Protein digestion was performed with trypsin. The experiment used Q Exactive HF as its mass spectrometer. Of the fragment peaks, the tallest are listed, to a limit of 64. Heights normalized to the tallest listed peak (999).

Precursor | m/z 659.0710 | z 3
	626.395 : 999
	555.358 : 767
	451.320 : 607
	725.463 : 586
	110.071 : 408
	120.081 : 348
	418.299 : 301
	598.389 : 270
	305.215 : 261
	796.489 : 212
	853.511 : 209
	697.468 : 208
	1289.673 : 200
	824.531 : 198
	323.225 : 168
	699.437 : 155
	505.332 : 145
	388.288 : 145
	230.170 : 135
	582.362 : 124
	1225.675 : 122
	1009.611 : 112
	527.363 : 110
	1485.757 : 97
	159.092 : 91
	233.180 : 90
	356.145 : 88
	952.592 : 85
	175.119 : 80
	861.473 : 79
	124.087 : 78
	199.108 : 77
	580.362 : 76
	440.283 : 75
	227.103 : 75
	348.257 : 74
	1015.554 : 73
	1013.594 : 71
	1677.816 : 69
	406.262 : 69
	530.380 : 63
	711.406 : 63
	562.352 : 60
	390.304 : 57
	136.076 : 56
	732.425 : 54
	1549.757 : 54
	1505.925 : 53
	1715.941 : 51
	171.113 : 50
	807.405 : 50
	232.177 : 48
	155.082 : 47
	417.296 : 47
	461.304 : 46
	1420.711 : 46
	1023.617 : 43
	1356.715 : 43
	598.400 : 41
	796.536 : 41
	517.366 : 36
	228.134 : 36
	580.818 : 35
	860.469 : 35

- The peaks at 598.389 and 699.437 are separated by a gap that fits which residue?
  The gap equals 101.048 and corresponds to threonine (T), which has a residue mass of 101.048.

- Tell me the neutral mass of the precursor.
  1974.191 Da. Working: subtract the proton mass 1.00728 from the m/z, then multiply by 3.

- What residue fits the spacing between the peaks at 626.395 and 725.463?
  The difference is 99.068, which corresponds to valine (V), residue mass 99.068.

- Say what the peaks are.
  - 451.320: y1
- 598.389: y2
- 699.437: y3
- 796.489: y4
- 853.511: y5
- 1023.617: y7
- 418.299: b1
- 555.358: b2
- 626.395: b3
- 725.463: b4
- 824.531: b5
- 952.592: b6
- 1009.611: b7
- 390.304: a1
- 527.363: a2
- 598.400: a3
- 697.468: a4
- 796.536: a5
- 155.082: internal GP
- 171.113: internal AV
- 199.108: internal PT
- 228.134: internal VQ
- 110.071: H immonium
- 120.081: F immonium
- 305.215: intact tag

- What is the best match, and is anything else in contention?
  [+304.2071]-LHAVVQGLGPTFK[+304.2071] - confident, 99%

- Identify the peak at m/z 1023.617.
  m/z 1023.617: y7, the last 7 residues (GLGPTFK), charge 1+.

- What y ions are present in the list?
  y1, y2, y3, y4, y5 and y7.

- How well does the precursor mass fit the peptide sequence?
  By calculation the m/z is 659.0710, which means an error of 0.0 ppm.